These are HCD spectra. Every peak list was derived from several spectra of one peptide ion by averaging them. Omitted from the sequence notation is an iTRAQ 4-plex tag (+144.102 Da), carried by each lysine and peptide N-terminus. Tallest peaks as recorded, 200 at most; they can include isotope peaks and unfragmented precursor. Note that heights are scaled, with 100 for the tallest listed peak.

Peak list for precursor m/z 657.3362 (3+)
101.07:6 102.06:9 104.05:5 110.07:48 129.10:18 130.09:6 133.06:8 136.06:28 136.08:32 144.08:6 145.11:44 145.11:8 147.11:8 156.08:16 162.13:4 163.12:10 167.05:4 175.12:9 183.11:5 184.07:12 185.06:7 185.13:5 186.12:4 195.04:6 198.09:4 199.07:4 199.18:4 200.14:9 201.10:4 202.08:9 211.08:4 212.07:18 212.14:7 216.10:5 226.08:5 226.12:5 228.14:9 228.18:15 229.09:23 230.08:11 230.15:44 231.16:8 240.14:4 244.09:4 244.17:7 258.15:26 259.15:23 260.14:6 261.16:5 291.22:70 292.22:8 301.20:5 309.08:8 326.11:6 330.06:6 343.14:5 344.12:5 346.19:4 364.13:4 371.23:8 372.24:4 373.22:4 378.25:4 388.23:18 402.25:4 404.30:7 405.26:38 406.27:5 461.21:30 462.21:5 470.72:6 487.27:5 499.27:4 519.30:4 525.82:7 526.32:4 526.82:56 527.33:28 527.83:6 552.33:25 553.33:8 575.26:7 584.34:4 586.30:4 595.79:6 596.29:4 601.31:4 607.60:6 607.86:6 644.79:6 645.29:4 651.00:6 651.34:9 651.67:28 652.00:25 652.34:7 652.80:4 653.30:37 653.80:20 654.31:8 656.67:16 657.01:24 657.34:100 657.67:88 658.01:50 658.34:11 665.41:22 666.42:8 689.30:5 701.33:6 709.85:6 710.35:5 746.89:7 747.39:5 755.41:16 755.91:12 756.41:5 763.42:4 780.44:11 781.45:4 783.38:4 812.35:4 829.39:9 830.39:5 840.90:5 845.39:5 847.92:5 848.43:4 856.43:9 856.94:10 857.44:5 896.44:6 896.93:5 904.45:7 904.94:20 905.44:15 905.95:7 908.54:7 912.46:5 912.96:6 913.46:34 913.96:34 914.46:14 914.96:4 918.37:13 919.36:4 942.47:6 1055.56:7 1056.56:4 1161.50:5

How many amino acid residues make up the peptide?
It contains 13 residues.

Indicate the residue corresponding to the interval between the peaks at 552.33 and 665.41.
That is a gap of 113.08, so it matches leucine or isoleucine (L/I) (residue mass 113.08).

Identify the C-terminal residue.
K, that is, lysine.

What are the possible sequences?
NSDNNNDKDIFNK
ID confidence: secure

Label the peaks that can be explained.
tag ion (145.11), y1 (291.22), y1 isotope (292.22), internal-NNN (343.14), internal-DNN (344.12), b2 (346.19), y2-NH3 (388.23), y2 (405.26), y2 isotope (406.27), b3 (461.21), b3 isotope (462.21), y6++ (526.82), y6++ isotope (527.33), y6++ 2nd isotope (527.83), y3 (552.33), y3 isotope (553.33), b4 (575.26), y7++ (584.34), b8++ (595.79), b8++ isotope (596.29), b9-NH3++ (644.79), b9-NH3++ isotope (645.29), p-H2O+++ (651.34), p-NH3+++ (651.67), p-NH3+++ isotope (652.00), p-NH3+++ 2nd isotope (652.34), b9++ (653.30), b9++ isotope (653.80), b9++ 2nd isotope (654.31), p+++ (657.34), p+++ isotope (657.67), p+++ 2nd isotope (658.01), p+++ 3rd isotope (658.34), y4 (665.41), y4 isotope (666.42), b5 (689.30), b10-NH3++ (701.33), b10++ (709.85), b10++ isotope (710.35), y10-NH3++ (746.89), y10-NH3++ isotope (747.39), y10++ (755.41), y10++ isotope (755.91), y10++ 2nd isotope (756.41), y5-NH3 (763.42), y5 (780.44), y5 isotope (781.45), b11++ (783.38), y12-NH3++ (847.92), y12-NH3++ isotope (848.43), y12++ (856.43), y12++ isotope (856.94), y12++ 2nd isotope (857.44), b7 (918.37), b7 isotope (919.36)

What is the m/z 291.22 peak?
The peak at m/z 291.22 belongs to y1, i.e. the last residue (K), charge 1+.